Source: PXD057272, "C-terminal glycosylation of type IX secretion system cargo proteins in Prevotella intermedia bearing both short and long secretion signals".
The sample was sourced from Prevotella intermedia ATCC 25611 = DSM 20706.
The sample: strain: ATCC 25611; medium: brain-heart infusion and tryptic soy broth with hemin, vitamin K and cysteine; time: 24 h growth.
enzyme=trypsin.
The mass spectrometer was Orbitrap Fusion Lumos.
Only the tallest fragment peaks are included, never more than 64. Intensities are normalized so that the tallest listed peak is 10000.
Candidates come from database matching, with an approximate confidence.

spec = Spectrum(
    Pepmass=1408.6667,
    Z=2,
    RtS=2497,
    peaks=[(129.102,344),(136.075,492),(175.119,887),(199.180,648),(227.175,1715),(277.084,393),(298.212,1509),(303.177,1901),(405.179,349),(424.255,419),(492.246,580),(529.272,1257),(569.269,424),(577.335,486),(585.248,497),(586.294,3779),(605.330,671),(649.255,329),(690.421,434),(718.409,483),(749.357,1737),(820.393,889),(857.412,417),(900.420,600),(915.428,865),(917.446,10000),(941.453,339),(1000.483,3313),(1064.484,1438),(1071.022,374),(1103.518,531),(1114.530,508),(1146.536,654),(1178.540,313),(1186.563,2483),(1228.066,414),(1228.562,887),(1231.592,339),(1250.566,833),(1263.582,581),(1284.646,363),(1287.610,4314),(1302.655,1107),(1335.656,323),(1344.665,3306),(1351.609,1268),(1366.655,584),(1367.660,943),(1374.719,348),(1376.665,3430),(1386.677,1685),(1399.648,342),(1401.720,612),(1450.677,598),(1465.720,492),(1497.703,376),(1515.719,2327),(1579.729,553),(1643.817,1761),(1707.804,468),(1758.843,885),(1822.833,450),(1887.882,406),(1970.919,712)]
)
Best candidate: ILAYSGLM[Oxidation]EDKEVTWM[Oxidation]PAYGPEQR - almost certain, 99%
Mods: oxidation on M8 and oxidation on M16 | Theoretical neutral mass: 2815.3197 Da | Precursor error: -0.3 ppm | Intensity explained: 82% | Cleavages seen: 19 of 23 | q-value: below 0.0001 | Residues the ladder does not order: S5-G6, M8-E9, P21-E22
Annotation: {"175.12": "y1", "303.18": "y2", "529.27": "y4", "586.29": "y5", "749.36": "y6", "820.39": "y7", "917.45": "y8", "1064.48": "y9", "1250.57": "y10", "1351.61": "y11", "1450.68": "y12", "1579.73": "y13", "1707.80": "y14", "1822.83": "y15", "1178.54": "y20(2+)", "227.18": "b2", "298.21": "b3", "605.33": "b6", "718.41": "b7", "1366.66": "b12", "1465.72": "b13", "569.27": "y5-17", "900.42": "y8-17", "1000.48": "y9-64", "1186.56": "y10-64", "1287.61": "y11-64", "1386.68": "y12-64", "1515.72": "y13-64", "1643.82": "y14-64", "1758.84": "y15-64", "1887.88": "y16-64", "1146.54": "y20-64(2+)", "1302.66": "b12-64", "1401.72": "b13-64", "199.18": "a2", "577.34": "a6", "690.42": "a7", "1376.67": "parent-64(2+)", "1399.65": "parent-18(2+)", "277.08": "int. M[Oxidation]E", "405.18": "int. SGLM[Oxidation]", "136.08": "imm Y", "1367.66": "b12 M+1"}